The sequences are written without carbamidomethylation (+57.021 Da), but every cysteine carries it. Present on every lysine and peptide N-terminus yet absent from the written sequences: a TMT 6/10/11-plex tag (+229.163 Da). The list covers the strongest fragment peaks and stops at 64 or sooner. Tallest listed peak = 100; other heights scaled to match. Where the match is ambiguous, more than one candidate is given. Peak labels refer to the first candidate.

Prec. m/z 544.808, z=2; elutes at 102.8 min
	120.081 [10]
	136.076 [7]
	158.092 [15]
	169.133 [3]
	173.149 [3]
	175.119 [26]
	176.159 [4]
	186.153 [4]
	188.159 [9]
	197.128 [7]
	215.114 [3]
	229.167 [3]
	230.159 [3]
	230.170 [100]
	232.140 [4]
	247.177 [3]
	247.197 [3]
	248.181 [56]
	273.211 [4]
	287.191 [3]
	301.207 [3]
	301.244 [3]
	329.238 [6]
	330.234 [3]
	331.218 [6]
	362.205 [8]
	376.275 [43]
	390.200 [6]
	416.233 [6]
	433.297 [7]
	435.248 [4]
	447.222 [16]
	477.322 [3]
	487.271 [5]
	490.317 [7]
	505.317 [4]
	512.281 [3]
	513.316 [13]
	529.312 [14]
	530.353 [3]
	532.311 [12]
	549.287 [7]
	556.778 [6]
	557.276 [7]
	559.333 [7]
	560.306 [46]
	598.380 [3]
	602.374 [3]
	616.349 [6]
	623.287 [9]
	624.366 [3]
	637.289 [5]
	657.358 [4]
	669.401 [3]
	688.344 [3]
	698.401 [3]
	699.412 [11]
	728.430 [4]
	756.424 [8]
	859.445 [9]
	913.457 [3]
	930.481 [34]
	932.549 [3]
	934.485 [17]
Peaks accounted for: 158.092 y1-NH3, 175.119 y1, 215.114 y2-NH3, 230.170 cleaved tag, 232.140 y2, 362.205 a1, 390.200 b1, 447.222 b2, 512.281 y5-NH3, 529.312 y5, 532.311 a3, 560.306 b3, 657.358 b4, 699.412 y7, 728.430 a5, 756.424 b5
Candidate: CGLPVTGR 99%
Modified residues: only the fixed ones; Molecular formula: C43[13C]4H82N13[15N]O13S; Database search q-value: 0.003; From protein: Transforming growth factor beta-1-induced transcript 1 protein (TGFB1I1, O43294); Position in protein: 408-415; Peptide ends: one end was not made by the enzyme; Stretches of unproven order: none

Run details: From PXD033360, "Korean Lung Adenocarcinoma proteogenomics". The sample was taken from Homo sapiens. Sample conditions: material: lung tissue; clinical group: never-smoker lung adenocarcinoma without EGFR or ALK alteration; extract: tryptic peptides, high-pH reversed-phase fraction, global proteome; fraction: 20. Digestion was done with trypsin. Instrument = Q Exactive; fragmentation = HCD.